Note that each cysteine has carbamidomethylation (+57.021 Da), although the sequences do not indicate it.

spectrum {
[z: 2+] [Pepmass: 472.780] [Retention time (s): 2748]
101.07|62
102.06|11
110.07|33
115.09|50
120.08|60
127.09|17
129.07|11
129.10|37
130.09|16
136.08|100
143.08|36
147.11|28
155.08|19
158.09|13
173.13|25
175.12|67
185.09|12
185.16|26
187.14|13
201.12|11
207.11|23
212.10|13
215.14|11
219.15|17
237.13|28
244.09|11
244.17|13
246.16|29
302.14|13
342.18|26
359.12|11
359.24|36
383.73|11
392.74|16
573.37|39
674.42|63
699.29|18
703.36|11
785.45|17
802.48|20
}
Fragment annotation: 175.12 is y1, 246.16 is y2, 359.24 is y3, 573.37 is y5, 674.42 is y6, 802.48 is y7, 143.08 is b2, 158.09 is y1-NH3, 785.45 is y7-NH3, 392.74 is y7-H2O^2, 115.09 is a2, 101.07 is imm. Q
Likeliest peptide: AAQTTLLAR [0.99]
Molecular formula: C40H73N13O13
Matched intensity: 42%
Cleavages seen: 6 of 8
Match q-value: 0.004
From protein: Fructose-bisphosphate aldolase 2, chloroplastic (FBA2, Q944G9)
Observed mass: 943.545 Da
Order not fixed by the main ion series: T5-L6

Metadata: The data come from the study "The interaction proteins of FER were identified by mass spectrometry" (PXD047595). Sample organism: Arabidopsis thaliana. The sample: genotype: FER-GFP transgenic; treatment: FER-GFP pull-down. The protein sample was treated with trypsin for digestion. The instrument in this experiment was Q Exactive Plus; ions were fragmented by HCD.